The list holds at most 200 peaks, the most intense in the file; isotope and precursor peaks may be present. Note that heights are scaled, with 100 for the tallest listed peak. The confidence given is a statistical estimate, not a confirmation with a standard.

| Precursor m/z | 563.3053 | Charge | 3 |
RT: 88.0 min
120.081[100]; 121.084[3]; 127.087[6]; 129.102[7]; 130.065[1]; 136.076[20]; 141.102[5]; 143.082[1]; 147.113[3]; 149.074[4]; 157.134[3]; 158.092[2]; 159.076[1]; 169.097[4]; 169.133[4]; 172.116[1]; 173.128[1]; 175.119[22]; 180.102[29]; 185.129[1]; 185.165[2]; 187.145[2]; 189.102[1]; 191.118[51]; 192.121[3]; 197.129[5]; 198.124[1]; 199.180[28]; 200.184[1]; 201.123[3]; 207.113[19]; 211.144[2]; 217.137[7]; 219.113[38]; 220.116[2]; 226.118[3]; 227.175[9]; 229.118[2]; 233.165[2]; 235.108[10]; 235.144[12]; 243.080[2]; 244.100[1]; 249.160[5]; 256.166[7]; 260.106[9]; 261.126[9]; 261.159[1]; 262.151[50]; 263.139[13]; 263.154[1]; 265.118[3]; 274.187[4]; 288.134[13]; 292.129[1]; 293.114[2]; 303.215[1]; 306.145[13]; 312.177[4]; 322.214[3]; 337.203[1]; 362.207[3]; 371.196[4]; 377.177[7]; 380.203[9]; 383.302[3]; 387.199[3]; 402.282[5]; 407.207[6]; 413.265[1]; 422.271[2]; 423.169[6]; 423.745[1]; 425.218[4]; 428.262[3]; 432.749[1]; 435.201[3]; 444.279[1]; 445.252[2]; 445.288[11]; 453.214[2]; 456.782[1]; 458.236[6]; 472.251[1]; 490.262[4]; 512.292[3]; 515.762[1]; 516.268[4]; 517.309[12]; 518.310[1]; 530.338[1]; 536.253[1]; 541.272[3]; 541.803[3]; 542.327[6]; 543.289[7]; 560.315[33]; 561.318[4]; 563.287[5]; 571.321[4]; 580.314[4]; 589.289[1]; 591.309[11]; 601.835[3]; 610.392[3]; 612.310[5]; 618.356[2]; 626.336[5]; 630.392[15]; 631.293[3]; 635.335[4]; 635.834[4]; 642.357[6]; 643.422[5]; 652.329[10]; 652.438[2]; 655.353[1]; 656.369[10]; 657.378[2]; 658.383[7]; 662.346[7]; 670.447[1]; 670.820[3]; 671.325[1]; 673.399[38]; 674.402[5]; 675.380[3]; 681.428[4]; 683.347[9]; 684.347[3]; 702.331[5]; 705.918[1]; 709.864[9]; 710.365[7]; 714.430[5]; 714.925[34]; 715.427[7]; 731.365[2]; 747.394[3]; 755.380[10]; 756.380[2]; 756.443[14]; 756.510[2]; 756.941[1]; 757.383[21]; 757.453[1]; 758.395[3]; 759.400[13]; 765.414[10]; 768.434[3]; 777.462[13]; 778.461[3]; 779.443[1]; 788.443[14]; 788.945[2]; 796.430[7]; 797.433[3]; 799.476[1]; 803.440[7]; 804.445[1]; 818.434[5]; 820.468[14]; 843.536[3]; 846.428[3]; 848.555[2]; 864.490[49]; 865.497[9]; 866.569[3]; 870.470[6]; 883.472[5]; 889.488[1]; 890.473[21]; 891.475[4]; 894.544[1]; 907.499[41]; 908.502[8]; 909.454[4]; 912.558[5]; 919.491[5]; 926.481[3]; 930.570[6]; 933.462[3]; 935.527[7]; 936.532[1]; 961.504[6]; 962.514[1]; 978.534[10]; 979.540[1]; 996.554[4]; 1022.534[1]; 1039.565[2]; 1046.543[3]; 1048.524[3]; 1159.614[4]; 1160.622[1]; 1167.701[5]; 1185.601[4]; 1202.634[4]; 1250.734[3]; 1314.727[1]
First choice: none found
Precursor neutral mass: 1686.894 Da

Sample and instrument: Species sampled: Homo sapiens. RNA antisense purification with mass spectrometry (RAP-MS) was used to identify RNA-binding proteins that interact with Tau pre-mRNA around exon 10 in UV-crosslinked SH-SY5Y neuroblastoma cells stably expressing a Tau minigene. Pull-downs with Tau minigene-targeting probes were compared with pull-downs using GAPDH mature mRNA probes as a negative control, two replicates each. The sample: strain: SH-SY5Y; material: cells; genotype: stably expressing Tau minigene; treatment: Tau minigene pre-mRNA probe pull-down; extract: RNA antisense purification after UV crosslinking. enzyme=trypsin. Spectra were recorded on Q Exactive HF using HCD fragmentation.